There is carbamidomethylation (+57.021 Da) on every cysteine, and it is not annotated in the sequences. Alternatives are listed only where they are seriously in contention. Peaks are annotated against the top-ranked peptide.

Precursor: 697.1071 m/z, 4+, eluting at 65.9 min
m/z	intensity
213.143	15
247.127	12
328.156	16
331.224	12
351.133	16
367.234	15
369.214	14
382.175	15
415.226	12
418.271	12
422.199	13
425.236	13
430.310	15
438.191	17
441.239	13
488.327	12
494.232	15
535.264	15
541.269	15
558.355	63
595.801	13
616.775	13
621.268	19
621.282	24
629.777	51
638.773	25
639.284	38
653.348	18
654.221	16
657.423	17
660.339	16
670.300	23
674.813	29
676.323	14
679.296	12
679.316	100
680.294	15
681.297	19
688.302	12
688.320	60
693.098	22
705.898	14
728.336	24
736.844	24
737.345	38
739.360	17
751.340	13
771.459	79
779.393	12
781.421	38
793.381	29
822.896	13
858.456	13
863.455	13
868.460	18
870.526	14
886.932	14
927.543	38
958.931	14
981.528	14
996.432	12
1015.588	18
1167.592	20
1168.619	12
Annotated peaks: 494.232 (b9²⁺), 541.269 (int(PLWSG)), 558.355 (y6), 629.777 (b12-H2O²⁺), 638.773 (b12²⁺), 657.423 (y7), 679.316 (b13-H2O²⁺), 688.320 (b13²⁺), 705.898 (y14²⁺), 736.844 (b14²⁺), 737.345 (b14²⁺ 13C), 771.459 (y8), 793.381 (b15²⁺), 870.526 (y9), 927.543 (y10)
Suggested sequence: HGWIIGEHGDSSVPLWSGVNVAGVALK, probability 0.90
Mods: none
Calculated mass: 2784.4347 Da
Bonds covered: 10 of 26
Peptide ends: one end was not made by the enzyme
Residues the ladder does not order: H1-G9, D10-S12, W16-S17, A22-K27

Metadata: The protease used was trypsin. Instrument: timsTOF Pro.